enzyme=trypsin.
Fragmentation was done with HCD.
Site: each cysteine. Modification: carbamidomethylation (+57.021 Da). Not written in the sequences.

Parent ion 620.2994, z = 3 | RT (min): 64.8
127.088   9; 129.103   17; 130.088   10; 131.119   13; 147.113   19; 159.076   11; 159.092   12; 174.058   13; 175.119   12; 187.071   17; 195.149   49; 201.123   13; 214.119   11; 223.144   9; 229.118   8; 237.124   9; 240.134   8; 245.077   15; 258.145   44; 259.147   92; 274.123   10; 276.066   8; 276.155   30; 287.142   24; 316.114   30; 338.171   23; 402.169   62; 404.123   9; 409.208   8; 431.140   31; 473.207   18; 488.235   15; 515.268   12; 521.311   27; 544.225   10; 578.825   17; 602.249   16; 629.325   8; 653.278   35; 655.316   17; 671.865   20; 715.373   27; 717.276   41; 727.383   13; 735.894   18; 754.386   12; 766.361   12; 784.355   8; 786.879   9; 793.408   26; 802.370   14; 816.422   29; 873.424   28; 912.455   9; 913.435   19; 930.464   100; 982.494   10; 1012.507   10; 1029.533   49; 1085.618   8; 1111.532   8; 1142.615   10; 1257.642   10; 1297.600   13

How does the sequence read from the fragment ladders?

For precursor m/z 620.2994 and charge 3+: neutral mass 1857.876 Da.

y ladder as read from the C-terminus, with water plus a proton (19.018) as the base:
y1 147.113: +128.095 = K
y2 276.155: +129.042 = E
y4 488.235: +212.080 = possibly D + P (order not shown)
y6 715.373: +227.138 = possibly A + R, or L/I + N, or Q + V (order not shown)
y7 816.422: +101.049 = T
y8 930.464: +114.042 = N
y9 1029.533: +99.069 = V
y10 1142.615: +113.082 = L/I
y11 1257.642: +115.027 = D
Last y -> MH+ (whole peptide): 601.24 = unidentified residues

b ions in order from the N-terminus, measured from a proton (1.007):
b1 174.058: +173.051 = M with the terminal +42.01
b2 287.142: +113.084 = L/I
b3 402.169: +115.027 = D
b4 473.207: +71.038 = A
b5 602.249: +129.042 = E
b6 717.276: +115.027 = D

These steps get as far as [+42.0106]-MLDAEDLVNT<227.138><212.080>EK, leaving the gaps open. I and L are not distinguished.

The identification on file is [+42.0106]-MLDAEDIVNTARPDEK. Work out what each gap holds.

227.138: AR, 227.138 by calculation
212.080: PD, 212.080 by calculation
The peptide's calculated mass is 1857.878 Da.

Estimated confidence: confident
Peak identities:
129.103	y1-H2O
130.088	y1-NH3
147.113	y1
159.076	internal DA-CO
174.058	b1
187.071	internal DA
201.123	internal LD-CO
214.119	internal VN
229.118	internal LD
245.077	internal ED
258.145	y2-H2O
259.147	a2
276.155	y2
287.142	b2
316.114	internal DAE
402.169	b3
431.140	internal DAED
473.207	b4
488.235	y4
515.268	y9^2+
602.249	b5
629.325	y11^2+
715.373	y6
717.276	b6
786.879	y14^2+
816.422	y7
912.455	y8-H2O
913.435	y8-NH3
930.464	y8
1012.507	y9-NH3
1029.533	y9
1142.615	y10
1257.642	y11